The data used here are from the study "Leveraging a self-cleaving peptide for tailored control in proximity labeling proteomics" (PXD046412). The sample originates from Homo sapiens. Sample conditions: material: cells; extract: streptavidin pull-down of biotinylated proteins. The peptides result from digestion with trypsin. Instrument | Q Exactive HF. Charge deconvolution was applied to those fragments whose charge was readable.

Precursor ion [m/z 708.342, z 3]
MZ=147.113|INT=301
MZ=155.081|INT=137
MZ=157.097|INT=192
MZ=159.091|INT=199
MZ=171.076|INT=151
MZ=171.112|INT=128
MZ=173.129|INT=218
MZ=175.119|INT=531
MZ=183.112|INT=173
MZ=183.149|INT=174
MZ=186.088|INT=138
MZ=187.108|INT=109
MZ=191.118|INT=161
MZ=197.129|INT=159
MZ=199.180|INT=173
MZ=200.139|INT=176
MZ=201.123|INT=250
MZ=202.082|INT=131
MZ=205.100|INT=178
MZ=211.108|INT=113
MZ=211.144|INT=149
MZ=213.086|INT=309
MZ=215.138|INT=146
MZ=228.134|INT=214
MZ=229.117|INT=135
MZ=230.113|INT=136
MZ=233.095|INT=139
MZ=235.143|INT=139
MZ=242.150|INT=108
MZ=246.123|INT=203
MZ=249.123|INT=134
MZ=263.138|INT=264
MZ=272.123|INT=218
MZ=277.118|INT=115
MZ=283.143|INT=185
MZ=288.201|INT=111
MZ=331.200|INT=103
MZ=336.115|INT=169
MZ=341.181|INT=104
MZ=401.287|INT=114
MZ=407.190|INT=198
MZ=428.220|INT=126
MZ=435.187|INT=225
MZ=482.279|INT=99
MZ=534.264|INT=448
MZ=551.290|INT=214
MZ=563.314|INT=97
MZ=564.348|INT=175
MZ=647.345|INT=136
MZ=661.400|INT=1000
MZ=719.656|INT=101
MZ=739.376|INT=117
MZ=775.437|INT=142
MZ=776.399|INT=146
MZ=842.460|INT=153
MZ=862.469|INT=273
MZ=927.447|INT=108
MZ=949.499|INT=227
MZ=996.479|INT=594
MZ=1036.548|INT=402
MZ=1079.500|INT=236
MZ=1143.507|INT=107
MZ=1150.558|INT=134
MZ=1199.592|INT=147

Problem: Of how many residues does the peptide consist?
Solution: Peptide length = 18 residues.

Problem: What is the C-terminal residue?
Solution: Arginine, i.e. R.

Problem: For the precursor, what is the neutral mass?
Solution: Multiplying (m/z − 1.00728) by 3 gives a neutral mass of 2122.004 Da.

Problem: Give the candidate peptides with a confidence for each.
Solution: VGDYVYFENSSSNPYLIR [99%]

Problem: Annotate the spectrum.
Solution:
| m/z | ion |
|---|---|
| 157.097 | b2 |
| 175.119 | y1 |
| 272.123 | b3 |
| 288.201 | y2 |
| 331.200 | y5 2+ |
| 336.115 | internal-GDY |
| 401.287 | y3 |
| 407.190 | a4 |
| 435.187 | b4 |
| 534.264 | b5 |
| 564.348 | y4 |
| 661.400 | y5 |
| 775.437 | y6 |
| 862.469 | y7 |
| 949.499 | y8 |
| 1036.548 | y9 |

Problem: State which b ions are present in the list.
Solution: b2, b3, b4 and b5.

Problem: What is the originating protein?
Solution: Metastasis-associated protein MTA1 (MTA1, Q13330), residues 8 to 25; the same sequence is also encoded elsewhere (other genes: 1).

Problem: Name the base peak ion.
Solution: m/z: 661.400 | Ion: y5 | Description: the last 5 residues (PYLIR), charge 1+

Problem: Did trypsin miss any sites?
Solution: No missed cleavages.